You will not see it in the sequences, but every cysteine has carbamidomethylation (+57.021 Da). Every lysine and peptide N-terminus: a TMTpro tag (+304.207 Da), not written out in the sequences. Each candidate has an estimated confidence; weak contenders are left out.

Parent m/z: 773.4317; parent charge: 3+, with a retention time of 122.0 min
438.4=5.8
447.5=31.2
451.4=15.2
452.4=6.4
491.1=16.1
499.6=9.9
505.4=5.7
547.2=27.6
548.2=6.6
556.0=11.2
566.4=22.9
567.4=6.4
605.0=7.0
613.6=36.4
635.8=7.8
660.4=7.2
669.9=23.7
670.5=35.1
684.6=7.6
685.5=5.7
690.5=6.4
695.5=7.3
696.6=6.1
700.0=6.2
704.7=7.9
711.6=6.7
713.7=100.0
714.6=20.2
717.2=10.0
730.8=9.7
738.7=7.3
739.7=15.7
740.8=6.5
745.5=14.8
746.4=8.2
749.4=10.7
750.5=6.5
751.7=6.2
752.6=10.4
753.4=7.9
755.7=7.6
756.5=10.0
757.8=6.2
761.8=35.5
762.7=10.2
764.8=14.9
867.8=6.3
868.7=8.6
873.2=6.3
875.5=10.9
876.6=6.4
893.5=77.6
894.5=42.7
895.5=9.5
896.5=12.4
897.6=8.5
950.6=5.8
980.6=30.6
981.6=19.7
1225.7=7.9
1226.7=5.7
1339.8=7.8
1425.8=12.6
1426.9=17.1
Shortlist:
1) LSPFFTLDLSPTEDK, confident
Chemical formula: C95[13C]14H170N18[15N]4O32; Monoisotopic mass: 2317.2703 Da; Error: +1.3 ppm; Matched intensity: 62%; Cleavages seen: 11 of 14; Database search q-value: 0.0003; Protein: Rho GTPase activating protein 32 (Arhgap32, A0ABK0LN08); Stretches of unproven order: L1-S2, P3-F4, T6-L7
Annotated peaks: 451.4: y1 +K | 566.4: y2 +D | 695.5: y3 +E | 893.5: y5 +PT | 447.5: y5^2 | 980.6: y6 +S | 491.1: y6^2 | 505.4: b2 +LS | 749.4: b4 +PF | 896.5: b5 +F | 556.0: b7^2 +TL | 1225.7: b8 +D | 613.6: b8^2 | 669.9: b9^2 +L | 1425.8: b10 +S | 713.7: b10^2 | 761.8: b11^2 +P | 875.5: y5-H2O | 547.2: y7^2 or b7-H2O^2 | 452.4: y1+i | 567.4: y2+i | 750.5: b4+i | 894.5: y5+i | 897.6: b5+i | 981.6: y6+i | 1226.7: b8+i

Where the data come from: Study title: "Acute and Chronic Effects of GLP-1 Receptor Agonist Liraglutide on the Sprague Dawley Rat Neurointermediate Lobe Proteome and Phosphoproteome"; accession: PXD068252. The sample material stems from Rattus norvegicus. Conditions of this sample: material: neurointermediate lobe of pituitary; strain: Sprague Dawley; fraction: 12. Digest: trypsin. MS instrument: Orbitrap Fusion Lumos | fragmentation: CID. Expect fragment mass errors of up to 0.5 m/z.